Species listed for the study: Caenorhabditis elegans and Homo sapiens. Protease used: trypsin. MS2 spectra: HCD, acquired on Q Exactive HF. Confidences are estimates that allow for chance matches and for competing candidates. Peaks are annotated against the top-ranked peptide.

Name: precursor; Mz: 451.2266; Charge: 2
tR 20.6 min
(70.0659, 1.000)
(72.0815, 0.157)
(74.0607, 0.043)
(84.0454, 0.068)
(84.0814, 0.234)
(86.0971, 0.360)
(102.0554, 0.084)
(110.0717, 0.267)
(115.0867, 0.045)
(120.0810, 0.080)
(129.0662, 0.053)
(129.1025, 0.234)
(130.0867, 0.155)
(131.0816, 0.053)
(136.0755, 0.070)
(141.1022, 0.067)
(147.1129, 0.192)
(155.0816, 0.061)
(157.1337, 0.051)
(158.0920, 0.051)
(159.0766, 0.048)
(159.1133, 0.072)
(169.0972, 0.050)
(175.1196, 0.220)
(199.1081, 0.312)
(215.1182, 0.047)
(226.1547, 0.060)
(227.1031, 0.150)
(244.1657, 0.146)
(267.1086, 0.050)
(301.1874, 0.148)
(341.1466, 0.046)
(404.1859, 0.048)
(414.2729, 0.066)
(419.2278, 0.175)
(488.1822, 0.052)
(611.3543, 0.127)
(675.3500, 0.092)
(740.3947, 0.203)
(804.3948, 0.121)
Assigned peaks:
147.11 → y1
244.17 → y2
301.19 → y3
414.27 → y4
675.35 → y6
804.39 → y7
227.10 → b2
341.15 → b3
488.18 → b4
129.10 → y1-H2O
130.09 → y1-NH3
226.15 → y2-H2O
611.35 → y6-CH4SO
740.39 → y7-CH4SO
199.11 → a2
419.23 → precursor-CH4SO^2+
155.08 → GP internal
70.07 → immonium P
84.05 → immonium E-H2O
84.08 → immonium K-NH3
86.10 → immonium L/I
102.06 → immonium E
Candidates, best first:
#1 PENM[+15.9949]LGPK | 99%
Modified residues: oxidation on M4
Bond coverage: 7 of 7
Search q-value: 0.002
Protein: Probable fumarate hydratase, mitochondrial (fum-1, O17214)
Location: 494-501
Order not fixed by the main ion series: none